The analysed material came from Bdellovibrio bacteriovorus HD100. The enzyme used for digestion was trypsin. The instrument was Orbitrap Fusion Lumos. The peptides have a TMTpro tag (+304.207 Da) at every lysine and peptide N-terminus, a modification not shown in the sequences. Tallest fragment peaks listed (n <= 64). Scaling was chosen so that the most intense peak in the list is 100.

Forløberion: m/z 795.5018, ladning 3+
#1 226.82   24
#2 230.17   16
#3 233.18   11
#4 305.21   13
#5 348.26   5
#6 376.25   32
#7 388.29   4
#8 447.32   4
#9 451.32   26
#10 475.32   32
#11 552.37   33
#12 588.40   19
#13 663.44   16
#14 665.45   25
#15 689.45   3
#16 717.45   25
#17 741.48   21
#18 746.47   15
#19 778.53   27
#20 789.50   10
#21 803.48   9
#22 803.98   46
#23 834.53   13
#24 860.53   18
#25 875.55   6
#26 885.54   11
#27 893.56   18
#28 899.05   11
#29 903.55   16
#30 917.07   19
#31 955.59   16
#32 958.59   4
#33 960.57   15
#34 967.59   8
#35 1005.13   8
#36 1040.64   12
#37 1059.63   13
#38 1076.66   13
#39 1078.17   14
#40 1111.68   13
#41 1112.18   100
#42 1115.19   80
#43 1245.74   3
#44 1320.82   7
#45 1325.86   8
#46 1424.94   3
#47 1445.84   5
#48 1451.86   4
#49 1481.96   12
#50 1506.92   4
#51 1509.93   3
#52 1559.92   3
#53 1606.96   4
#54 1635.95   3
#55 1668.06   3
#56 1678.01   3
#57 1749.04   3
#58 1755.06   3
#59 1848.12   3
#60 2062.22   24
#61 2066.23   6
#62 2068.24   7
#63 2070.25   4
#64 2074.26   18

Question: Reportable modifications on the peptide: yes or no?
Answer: Modifications to report: none.

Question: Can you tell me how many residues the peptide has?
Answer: It contains 14 residues.

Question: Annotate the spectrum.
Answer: y1 451.32, y2 552.37, y3 665.45, y4 778.53, y5 893.56, y6 1325.86, y6 2+ 663.44, y7 1424.94, y8 1481.96, y8 2+ 741.48, y10 1668.06, y10 2+ 834.53, y11 2+ 899.05, y12 2+ 955.59, y13 2+ 1005.13, b1 376.25, b2 475.32, b3 588.40, b4 717.45, b6 903.55, b7 960.57, b8 1059.63, b9 2+ 746.47, b10 1606.96, b10 2+ 803.98, b11 2+ 860.53, b12 2+ 917.07, b13 2+ 967.59, y5-H2O 875.55, b6-H2O 885.54, b13-H2O 2+ 958.59, a1 348.26, a2 447.32, a4 689.45, prec-H2O 3+ 789.50, cleaved tag 305.21

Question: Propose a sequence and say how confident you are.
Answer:
1) AVLESVGVKDILTK	99%

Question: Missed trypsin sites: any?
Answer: Missed cleavage count: 1; located after K9.

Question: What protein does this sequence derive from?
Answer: Small ribosomal subunit protein uS5 (rpsE, Q6MJ29), residues 114 to 127.